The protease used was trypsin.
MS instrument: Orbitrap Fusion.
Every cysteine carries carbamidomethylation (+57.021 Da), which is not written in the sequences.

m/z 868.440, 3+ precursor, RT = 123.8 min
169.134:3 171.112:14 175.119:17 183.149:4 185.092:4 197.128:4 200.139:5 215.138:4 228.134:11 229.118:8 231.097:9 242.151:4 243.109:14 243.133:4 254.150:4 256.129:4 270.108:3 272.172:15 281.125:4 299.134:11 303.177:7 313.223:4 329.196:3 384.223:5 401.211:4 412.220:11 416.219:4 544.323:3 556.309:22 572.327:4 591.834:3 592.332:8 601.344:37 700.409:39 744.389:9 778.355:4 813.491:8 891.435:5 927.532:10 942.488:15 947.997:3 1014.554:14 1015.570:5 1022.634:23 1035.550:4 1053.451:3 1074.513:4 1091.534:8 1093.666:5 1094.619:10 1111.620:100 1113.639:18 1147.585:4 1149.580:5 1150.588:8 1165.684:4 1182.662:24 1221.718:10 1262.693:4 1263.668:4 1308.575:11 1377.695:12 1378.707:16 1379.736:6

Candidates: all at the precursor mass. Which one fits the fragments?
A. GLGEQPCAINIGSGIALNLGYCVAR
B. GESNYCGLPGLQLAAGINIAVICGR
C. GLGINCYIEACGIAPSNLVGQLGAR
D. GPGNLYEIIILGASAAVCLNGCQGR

(C)

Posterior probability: 0.99
Interpreted peaks: 1111.62 y11+; 700.41 y7+; 601.34 y6+; 1182.66 y12+; 556.31 y11++; 175.12 y1+; 1014.55 y10+; 171.11 b2+; 412.22 int PSNL; 1308.58 b12+; 228.13 b3+; 299.13 int PSN; 927.53 y9+; 813.49 y8+; 1091.53 b10+; 303.18 y3+; 891.44 b8+; 384.22 int NLVG; 200.14 a3+; 778.36 b7+; 281.13 int PSN-H2O; 242.15 int QL; 243.13 int IE; 185.09 int PS; 215.14 int IE-CO; 256.13 int APS; 591.83 y12++; 544.32 y5+